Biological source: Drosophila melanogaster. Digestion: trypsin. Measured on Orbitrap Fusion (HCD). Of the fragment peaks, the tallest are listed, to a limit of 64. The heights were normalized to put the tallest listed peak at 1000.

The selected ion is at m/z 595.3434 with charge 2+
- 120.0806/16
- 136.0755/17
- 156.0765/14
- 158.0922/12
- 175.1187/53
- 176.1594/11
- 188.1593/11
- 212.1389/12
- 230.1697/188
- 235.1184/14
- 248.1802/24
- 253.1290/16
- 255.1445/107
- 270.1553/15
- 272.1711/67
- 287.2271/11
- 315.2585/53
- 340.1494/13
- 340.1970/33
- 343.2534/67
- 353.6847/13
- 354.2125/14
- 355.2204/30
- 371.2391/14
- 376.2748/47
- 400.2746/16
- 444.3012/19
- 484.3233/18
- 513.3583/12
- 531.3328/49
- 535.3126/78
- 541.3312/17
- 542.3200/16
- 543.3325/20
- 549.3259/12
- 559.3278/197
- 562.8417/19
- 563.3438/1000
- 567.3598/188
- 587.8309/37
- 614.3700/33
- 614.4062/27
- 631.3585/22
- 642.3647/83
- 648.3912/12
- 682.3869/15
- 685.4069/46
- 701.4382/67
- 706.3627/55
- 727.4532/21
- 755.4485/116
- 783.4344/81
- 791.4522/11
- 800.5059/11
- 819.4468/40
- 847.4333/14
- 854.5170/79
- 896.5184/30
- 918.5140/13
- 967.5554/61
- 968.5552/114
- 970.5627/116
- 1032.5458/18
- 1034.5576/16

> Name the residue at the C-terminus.
Arginine, written R.

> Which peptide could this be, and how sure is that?
  (tmt)-ITDM(ox)IVPR 0.99

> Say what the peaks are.
158.0922 → y1-17
175.1187 → y1
230.1697 → intact tag
255.1445 → y2-17
272.1711 → y2
315.2585 → a1
343.2534 → b1
354.2125 → y3-17
371.2391 → y3
444.3012 → b2
484.3233 → y4
531.3328 → a3
559.3278 → b3
563.3438 → parent-64^2
567.3598 → y5-64
631.3585 → y5
642.3647 → b4-64
682.3869 → y6-64
706.3627 → b4
755.4485 → b5-64
783.4344 → y7-64
791.4522 → a5
819.4468 → b5
847.4333 → y7
854.5170 → b6-64
918.5140 → b6

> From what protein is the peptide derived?
V-type proton ATPase subunit C (Vha44, Q9V7N5), residues 653 to 660.